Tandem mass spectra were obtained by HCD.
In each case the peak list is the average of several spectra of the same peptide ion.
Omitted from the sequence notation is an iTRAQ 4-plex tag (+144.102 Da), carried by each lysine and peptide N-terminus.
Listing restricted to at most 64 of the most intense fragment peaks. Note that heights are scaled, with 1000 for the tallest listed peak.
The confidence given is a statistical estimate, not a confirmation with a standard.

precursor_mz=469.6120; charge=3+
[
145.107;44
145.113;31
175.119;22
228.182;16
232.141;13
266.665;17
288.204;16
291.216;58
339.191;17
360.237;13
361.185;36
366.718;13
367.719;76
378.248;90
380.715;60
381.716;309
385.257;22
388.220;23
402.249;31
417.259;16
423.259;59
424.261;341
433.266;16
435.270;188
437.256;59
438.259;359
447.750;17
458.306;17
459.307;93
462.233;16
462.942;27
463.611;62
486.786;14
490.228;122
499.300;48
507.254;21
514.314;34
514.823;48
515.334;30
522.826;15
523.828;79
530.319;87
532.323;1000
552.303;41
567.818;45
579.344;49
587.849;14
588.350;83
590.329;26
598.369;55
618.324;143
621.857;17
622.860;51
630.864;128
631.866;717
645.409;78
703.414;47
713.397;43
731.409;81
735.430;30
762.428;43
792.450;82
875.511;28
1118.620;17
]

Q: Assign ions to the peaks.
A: 145.11 = whole tag, 232.14 = b1, 266.67 = y4²⁺, 291.22 = y1, 360.24 = y2-H2O, 361.19 = b2, 378.25 = y2, 381.72 = b4²⁺, 402.25 = internal EK, 417.26 = y3-H2O, 435.27 = y3, 438.26 = b5²⁺, 459.31 = y6²⁺, 462.23 = a3, 463.61 = prec-H2O³⁺, 486.79 = b6²⁺, 490.23 = b3, 514.31 = y4-H2O, 514.82 = y7-H2O²⁺, 515.33 = internal EKL, 523.83 = y7²⁺, 532.32 = y4, 579.34 = y8-H2O²⁺, 588.35 = y8²⁺, 645.41 = y5, 762.43 = b4, 875.51 = b5

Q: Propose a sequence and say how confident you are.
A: SEEKLPGSK
Reliability: firm